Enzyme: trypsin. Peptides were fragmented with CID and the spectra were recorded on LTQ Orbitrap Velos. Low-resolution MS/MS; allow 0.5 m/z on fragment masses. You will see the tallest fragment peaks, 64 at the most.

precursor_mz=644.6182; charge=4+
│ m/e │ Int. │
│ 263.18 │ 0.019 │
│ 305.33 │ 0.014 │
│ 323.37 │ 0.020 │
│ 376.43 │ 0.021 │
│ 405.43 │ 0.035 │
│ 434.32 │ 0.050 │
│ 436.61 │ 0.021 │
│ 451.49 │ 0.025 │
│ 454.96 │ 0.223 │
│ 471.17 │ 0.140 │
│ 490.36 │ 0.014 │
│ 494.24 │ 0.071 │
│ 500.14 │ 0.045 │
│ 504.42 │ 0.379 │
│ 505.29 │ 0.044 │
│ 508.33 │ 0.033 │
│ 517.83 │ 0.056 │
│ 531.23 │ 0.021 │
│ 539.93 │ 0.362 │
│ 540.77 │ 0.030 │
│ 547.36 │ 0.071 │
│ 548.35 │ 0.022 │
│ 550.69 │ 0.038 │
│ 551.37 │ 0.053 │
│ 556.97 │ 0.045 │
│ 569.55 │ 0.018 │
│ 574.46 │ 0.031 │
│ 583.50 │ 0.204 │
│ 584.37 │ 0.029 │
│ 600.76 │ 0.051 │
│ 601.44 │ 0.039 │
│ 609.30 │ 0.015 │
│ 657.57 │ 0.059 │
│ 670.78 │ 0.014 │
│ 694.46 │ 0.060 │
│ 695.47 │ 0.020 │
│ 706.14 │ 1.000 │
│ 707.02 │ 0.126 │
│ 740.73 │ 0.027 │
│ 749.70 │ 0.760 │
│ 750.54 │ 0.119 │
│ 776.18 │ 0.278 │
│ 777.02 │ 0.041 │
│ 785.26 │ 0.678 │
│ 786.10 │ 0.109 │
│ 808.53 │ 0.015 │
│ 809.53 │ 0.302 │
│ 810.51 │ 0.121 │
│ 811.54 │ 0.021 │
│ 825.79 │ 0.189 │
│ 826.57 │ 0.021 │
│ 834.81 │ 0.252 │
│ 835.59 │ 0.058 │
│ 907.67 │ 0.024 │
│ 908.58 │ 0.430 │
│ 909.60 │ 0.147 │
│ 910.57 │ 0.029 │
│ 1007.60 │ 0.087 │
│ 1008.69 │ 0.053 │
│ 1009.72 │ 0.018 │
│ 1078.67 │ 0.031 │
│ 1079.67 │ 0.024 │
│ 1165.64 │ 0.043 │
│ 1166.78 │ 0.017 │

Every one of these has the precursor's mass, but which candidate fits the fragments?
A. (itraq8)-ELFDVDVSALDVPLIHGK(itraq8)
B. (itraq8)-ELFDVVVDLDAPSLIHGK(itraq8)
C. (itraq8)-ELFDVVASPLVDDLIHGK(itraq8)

C, (itraq8)-ELFDVVASPLVDDLIHGK(itraq8). Matched ions (b and y): 13 for A, 15 for B and 23 for C.

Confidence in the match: 99%
Assignments:
m/z 323.37: y3^2+
m/z 451.49: y1
m/z 454.96: b5^2+
m/z 471.17: y10^3+
m/z 504.42: b6^2+
m/z 508.33: y2
m/z 539.93: b7^2+
m/z 547.36: b2
m/z 548.35: b2 iso1
m/z 583.50: b8^2+
m/z 657.57: y9^2+
m/z 694.46: b3
m/z 695.47: b3 iso1
m/z 706.14: y10^2+
m/z 749.70: y11^2+
m/z 776.18: y12-H2O^2+
m/z 785.26: y12^2+
m/z 809.53: b4
m/z 810.51: b4 iso1
m/z 825.79: y13-H2O^2+
m/z 834.81: y13^2+
m/z 908.58: b5
m/z 1007.60: b6
m/z 1008.69: b6 iso1
m/z 1078.67: b7
m/z 1079.67: b7 iso1
m/z 1165.64: b8
m/z 1166.78: b8 iso1